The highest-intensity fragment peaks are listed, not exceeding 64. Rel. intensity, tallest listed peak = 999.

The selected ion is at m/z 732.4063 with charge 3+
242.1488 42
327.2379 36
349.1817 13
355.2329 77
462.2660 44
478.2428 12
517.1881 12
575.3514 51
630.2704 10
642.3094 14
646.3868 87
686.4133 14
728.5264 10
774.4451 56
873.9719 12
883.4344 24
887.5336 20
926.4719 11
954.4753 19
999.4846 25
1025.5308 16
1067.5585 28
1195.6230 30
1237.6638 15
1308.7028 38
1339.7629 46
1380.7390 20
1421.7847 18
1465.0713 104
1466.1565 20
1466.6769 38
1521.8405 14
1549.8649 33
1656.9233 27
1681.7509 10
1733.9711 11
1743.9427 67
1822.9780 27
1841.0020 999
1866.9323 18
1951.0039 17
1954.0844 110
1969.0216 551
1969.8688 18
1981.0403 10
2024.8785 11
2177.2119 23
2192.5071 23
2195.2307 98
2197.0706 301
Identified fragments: y3 +SSR 349.1817 | y4 +L 462.2660 | y5 +L 575.3514 | y6 +A 646.3868 | y7 +Q 774.4451 | y8 +I 887.5336 | y16 1656.9233 | y17 +S 1743.9427 | y18 +P 1841.0020 | y19 +L 1954.0844 | b3 +AGL 242.1488 | b4 +L 355.2329 | b13 1237.6638 | b14 +A 1308.7028 | b15 +I 1421.7847 | b18 +QAL 1733.9711 | y18-H2O 1822.9780 | a4 327.2379 | precursor 2195.2307
Shortlist:
1) AGLLPSGPRPGYAAIQALLSSR (90%)
Formula: C98H163N29O28 | Monoisotopic mass: 2194.2222 Da | Mass error: -11.5 ppm | Intensity explained: 55% | Bond coverage: 11 of 21 | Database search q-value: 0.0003 | From protein: NADPH:adrenodoxin oxidoreductase, mitochondrial (FDXR, P22570) | Residues: 427-448

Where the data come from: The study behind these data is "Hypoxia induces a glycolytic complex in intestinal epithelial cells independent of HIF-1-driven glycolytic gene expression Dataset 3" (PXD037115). Sample species: Homo sapiens. The sample: strain: Caco-2; material: cells. The peptides come from proteins digested with trypsin. For these measurements the instrument was Q Exactive. Note that fragments of known charge are reported as if singly charged.